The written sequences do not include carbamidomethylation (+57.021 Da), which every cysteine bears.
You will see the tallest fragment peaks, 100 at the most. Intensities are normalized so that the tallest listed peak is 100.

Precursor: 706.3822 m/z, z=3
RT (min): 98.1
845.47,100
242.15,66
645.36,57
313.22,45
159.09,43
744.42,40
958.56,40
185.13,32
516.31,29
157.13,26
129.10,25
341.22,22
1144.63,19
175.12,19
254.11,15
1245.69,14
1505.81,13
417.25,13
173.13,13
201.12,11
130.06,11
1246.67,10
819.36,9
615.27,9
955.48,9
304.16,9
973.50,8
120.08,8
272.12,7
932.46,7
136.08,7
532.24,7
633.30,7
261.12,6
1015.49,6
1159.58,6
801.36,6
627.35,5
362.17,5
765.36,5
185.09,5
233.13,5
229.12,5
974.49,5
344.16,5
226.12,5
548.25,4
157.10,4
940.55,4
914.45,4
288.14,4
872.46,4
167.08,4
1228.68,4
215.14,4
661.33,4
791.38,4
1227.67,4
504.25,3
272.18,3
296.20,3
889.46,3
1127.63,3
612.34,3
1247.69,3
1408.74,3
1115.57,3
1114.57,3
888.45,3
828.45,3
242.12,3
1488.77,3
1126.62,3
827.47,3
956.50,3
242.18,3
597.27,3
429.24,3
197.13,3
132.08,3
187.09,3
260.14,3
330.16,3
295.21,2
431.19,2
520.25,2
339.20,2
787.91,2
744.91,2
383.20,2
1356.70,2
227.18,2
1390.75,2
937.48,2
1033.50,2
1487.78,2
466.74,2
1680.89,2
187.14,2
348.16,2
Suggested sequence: ALGVPSSPYTWLTVEVLER (99%)
Modified residues: none
Elemental formula: C98H153N23O29
Theoretical neutral mass: 2116.1205 Da
Share of listed intensity explained: 83%
Backbone bonds with an ion: 15 of 18
Precursor neutral mass: 2116.125 Da
Order not fixed by the main ion series: A1-L2, P5-S7
Assigned peaks: 129.10 -> int GV-CO; 136.08 -> imm(Y); 157.10 -> int GV; 157.13 -> a2+; 159.09 -> imm(W); 167.08 -> int PS-H2O; 173.13 -> int TV-CO; 175.12 -> y1+; 185.09 -> int PS; 185.13 -> b2+; 187.14 -> int LT-CO; 197.13 -> int VP; 201.12 -> int TV; 215.14 -> int LT; 229.12 -> int VE; 233.13 -> int PY-CO; 242.15 -> b3+; 254.11 -> int PSS-H2O; 260.14 -> int TW-CO; 261.12 -> int PY; 272.12 -> int PSS; 288.14 -> int TW; 304.16 -> y2+; 313.22 -> a4+; 341.22 -> b4+; 344.16 -> int PYT-H2O; 348.16 -> int SPY; 362.17 -> int PYT; 417.25 -> y3+; 429.24 -> int TVEV; 516.31 -> y4+; 532.24 -> int PSSPY; 548.25 -> int PYTW; 612.34 -> b7+; 627.35 -> y5-H2O+; 645.36 -> y5+; 744.42 -> y6+; 787.91 -> y13-H2O++; 827.47 -> y7-H2O+; 828.45 -> y7-NH3+; 845.47 -> y7+; 872.46 -> b9+; 940.55 -> y8-H2O+; 955.48 -> b10-H2O+; 958.56 -> y8+; 973.50 -> b10+; 1126.62 -> y9-H2O+; 1127.63 -> y9-H2O+ isotope; 1144.63 -> y9+; 1159.58 -> b11+; 1227.67 -> y10-H2O+; 1228.68 -> y10-H2O+ isotope; 1245.69 -> y10+; 1390.75 -> y11-H2O+; 1408.74 -> y11+; 1487.78 -> y12-H2O+; 1488.77 -> y12-NH3+; 1505.81 -> y12+

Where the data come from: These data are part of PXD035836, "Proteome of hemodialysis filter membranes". The sample was obtained from Homo sapiens. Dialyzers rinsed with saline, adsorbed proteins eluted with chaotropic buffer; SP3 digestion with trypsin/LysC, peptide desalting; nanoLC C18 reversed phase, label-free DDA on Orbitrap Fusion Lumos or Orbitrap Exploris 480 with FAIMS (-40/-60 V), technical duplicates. Recorded for this sample: material: hemodialysis membrane eluate; clinical group: end stage renal disease; treatment: hemodialysis; extract: chaotropic buffer elution; time: day 5; method: Orbitrap Exploris 480 with FAIMS. Digestion: trypsin. Fragmentation: HCD.